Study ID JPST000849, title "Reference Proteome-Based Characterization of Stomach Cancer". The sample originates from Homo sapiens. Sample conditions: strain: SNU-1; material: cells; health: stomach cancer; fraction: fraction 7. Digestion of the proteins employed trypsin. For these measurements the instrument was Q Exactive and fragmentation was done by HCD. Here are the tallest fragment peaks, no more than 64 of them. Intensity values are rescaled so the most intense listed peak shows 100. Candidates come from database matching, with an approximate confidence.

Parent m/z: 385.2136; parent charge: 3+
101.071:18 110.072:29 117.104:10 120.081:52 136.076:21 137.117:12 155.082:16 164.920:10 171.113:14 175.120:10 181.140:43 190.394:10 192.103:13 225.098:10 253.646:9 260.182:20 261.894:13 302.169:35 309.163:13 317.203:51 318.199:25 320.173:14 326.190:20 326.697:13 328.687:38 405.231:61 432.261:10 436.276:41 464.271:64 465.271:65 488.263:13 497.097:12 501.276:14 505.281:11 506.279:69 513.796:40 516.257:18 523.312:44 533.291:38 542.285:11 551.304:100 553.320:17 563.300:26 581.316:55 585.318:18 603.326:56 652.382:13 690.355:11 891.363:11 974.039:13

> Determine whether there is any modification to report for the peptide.
Yes, the peptide bears a heavy SILAC label on R1 and a heavy SILAC label on R10.

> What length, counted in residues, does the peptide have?
Length: 10 residues.

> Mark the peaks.
m/z 181.140: y1+ +R(+6.02)
m/z 318.199: y2+ +H
m/z 405.231: y3+ +S
m/z 506.279: y4+ +T
m/z 253.646: y4++
m/z 603.326: y5+ +P
m/z 302.169: y5++
m/z 260.182: b2+ +R(+6.02)P
m/z 317.203: b3+ +G
m/z 464.271: b4+ +F
m/z 551.304: b5+ +S
m/z 488.263: y4-H2O+
m/z 585.318: y5-H2O+
m/z 533.291: b5-H2O+
m/z 436.276: a4+
m/z 523.312: a5+
m/z 155.082: int PG
m/z 225.098: int SH
m/z 110.072: immonium H
m/z 120.081: immonium F

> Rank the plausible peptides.
R(+6.02)PGFSPTSHR(+6.02)
Probability correct: 99%

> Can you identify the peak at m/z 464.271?
The peak at m/z 464.271 belongs to b4+, i.e. the first 4 residues (RPGF), charge 1+.

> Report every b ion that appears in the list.
b2, b3, b4 and b5.